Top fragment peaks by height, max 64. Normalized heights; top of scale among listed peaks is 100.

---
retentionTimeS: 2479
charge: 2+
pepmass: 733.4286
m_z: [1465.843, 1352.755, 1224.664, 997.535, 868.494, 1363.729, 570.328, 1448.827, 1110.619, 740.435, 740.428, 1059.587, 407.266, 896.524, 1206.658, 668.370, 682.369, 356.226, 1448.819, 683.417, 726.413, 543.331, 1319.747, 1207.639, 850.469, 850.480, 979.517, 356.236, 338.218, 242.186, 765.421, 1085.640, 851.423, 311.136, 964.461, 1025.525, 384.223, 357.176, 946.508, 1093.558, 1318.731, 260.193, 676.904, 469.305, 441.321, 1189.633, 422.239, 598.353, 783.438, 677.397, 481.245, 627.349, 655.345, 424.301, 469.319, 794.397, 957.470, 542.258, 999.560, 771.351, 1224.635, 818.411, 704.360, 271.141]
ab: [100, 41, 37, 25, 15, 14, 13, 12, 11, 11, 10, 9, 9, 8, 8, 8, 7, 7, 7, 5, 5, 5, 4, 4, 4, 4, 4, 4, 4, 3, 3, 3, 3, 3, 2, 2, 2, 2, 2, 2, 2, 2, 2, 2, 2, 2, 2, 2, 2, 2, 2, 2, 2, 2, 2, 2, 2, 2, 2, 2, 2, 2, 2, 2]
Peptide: IKNLEQGIYFLK, probability 0.99
Error: +5.9 ppm | Matched intensity: 74% | Backbone bonds with an ion: 11 of 11 | Source protein: T9SS C-terminal target domain-containing protein (D1632_07300, A0A3M7LBS7) | Position in protein: 492-503
Annotated peaks: 242.186 = b2, 260.193 = y2, 338.218 = b3-H2O, 356.226 = b3, 357.176 = internal NLE, 407.266 = y3, 441.321 = a4, 469.319 = b4, 481.245 = internal GIYF, 570.328 = y4, 598.353 = b5, 668.370 = y11-NH3²⁺, 683.417 = y5, 726.413 = b6, 740.435 = y6, 765.421 = b7-H2O, 783.438 = b7, 868.494 = y7, 896.524 = b8, 979.517 = y8-H2O, 997.535 = y8, 1059.587 = b9, 1110.619 = y9, 1189.633 = b10-NH3, 1206.658 = b10, 1207.639 = y10-NH3, 1224.664 = y10, 1319.747 = b11, 1352.755 = y11, 1465.843 = prec

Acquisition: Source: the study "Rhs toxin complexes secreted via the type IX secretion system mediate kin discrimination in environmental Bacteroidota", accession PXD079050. The sample analysed here came from Chryseobacterium nematophagum. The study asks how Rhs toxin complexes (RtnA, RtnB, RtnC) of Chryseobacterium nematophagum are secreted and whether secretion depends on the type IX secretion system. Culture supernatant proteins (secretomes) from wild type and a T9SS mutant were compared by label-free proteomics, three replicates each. Sample conditions: material: culture supernatant (secreted proteins); genotype: wild type; time: overnight culture; extract: TCA precipitation. Peptides were generated by digestion with trypsin. These spectra were measured on timsTOF HT.